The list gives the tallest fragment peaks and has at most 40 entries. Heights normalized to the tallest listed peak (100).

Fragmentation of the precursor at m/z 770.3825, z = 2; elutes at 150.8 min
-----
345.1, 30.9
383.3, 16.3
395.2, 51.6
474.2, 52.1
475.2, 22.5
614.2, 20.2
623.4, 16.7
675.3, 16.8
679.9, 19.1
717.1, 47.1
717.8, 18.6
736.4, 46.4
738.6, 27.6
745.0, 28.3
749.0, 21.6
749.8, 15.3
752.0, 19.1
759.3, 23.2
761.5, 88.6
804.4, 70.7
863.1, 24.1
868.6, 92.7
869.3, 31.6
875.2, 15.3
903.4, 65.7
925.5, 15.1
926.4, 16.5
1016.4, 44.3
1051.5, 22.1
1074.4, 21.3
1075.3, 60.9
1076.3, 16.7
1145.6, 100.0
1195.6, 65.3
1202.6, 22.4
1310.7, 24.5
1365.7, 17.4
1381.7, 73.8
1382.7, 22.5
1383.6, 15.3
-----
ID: [+229.1629]-DGSWEVIEGYR
Conf.: 99%
Modified residues: a TMT 6/10/11-plex tag on the N-terminus; Formula: C66[13C]4H103N16[15N]O22; Calculated monoisotopic mass: 1538.7568 Da; Precursor mass error: -4.1 ppm; Share of listed intensity explained: 45%; Bonds covered: 9 of 10; Source protein: Glutamate dehydrogenase 1, mitochondrial (Glud1, P10860); Residues: 126-136; Termini: one end was not made by the enzyme; Order taken from the database: G2-S3
Peak identities: 345.1: b1, 395.2: y3, 675.3: b4, 736.4: y6, 761.5: precursor-H2O++, 804.4: b5, 903.4: b6, 1016.4: b7, 1051.5: y8, 1145.6: b8, 1195.6: y10, 1202.6: b9, 1365.7: b10

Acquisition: This sample is of Rattus norvegicus origin. Sample details: strain: Han Wistar (RjHan:WI); time: 12 weeks on diet; diet: CDAA and CSAA animals mixed in one TMT plex. Enzymatic digestion was performed using trypsin. Spectra were recorded on Orbitrap Fusion Lumos using CID fragmentation. Fragment tolerance: 0.5 m/z.